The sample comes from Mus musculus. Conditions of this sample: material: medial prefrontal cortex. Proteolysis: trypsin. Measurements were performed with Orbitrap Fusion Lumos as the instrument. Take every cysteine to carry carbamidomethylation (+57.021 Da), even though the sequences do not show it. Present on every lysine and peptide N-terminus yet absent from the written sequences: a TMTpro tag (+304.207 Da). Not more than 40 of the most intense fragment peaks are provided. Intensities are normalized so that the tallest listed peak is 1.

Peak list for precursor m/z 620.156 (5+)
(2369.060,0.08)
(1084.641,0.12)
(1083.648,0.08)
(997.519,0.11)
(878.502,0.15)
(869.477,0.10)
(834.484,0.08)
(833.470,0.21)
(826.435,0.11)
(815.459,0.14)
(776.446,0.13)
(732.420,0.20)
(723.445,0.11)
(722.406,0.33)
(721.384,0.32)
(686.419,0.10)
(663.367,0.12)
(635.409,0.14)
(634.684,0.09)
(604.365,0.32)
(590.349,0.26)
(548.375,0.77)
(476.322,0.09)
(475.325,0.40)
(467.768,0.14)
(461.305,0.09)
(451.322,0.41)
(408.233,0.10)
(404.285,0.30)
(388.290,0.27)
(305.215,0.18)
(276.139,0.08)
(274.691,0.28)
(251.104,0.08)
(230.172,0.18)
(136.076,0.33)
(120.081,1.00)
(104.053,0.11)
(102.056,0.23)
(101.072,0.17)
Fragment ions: 101.07 immonium Q; 102.06 immonium E; 120.08 immonium F; 136.08 immonium Y; 274.69 y2(2+); 305.22 intact tag; 404.29 b1; 451.32 y1; 475.33 b2; 548.38 y2; 604.37 b3; 635.41 y3; 663.37 internal KDD; 732.42 b4; 776.45 internal IKDD; 815.46 b5-H2O; 826.44 internal KDDY; 833.47 b5; 878.50 b10(2+)
Sequence: VAEQTFIKDDYLETLSSPK
Estimated confidence: almost certain
Matched intensity: 66%
Bonds covered: 9 of 18
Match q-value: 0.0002
Species: Mus musculus